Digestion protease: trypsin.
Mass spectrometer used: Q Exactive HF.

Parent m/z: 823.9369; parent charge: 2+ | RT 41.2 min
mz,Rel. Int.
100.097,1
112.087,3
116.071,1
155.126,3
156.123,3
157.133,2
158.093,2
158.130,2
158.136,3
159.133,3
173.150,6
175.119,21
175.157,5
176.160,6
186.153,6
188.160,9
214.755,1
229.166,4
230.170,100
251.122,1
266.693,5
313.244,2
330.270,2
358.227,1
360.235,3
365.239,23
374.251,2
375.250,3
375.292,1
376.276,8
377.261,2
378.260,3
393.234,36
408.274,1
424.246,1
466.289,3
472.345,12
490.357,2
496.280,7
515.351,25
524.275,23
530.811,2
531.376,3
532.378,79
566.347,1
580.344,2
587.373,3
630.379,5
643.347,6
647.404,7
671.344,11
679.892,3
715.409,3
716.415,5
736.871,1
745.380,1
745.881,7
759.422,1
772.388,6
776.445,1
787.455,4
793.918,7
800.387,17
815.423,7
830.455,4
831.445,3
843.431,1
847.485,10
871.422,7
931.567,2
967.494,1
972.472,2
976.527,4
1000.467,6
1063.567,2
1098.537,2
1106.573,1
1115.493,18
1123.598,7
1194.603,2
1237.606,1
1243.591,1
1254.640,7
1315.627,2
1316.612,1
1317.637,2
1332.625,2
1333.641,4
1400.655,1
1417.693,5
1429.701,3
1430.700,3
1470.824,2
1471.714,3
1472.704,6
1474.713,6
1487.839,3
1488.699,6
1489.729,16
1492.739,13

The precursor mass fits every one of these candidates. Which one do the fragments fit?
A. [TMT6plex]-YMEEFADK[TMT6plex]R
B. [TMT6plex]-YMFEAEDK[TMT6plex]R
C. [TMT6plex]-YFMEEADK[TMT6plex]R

Chosen: B ([TMT6plex]-YMFEAEDK[TMT6plex]R). Number of matched b and y ions: 10 for A, 16 for B and 13 for C.

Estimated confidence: almost certain
Peak annotations: 175.119 (y1 +R) | 532.378 (y2 +K[TMT6plex]) | 647.404 (y3 +D) | 776.445 (y4 +E) | 847.485 (y5 +A) | 424.246 (y5^2) | 976.527 (y6 +E) | 1123.598 (y7 +F) | 1254.640 (y8 +M) | 393.234 (b1 +[TMT6plex]-Y) | 524.275 (b2 +M) | 671.344 (b3 +F) | 800.387 (b4 +E) | 871.422 (b5 +A) | 1000.467 (b6 +E) | 1115.493 (b7 +D) | 158.093 (y1-NH3) | 515.351 (y2-NH3) | 630.379 (y3-NH3) | 759.422 (y4-NH3) | 830.455 (y5-NH3) | 1106.573 (y7-NH3) | 1237.606 (y8-NH3) | 365.239 (a1) | 496.280 (a2) | 643.347 (a3) | 772.388 (a4) | 843.431 (a5) | 972.472 (a6) | 815.423 (prec-NH3^2) | 112.087 (imm. R-NH3) | 230.170 (tag ion)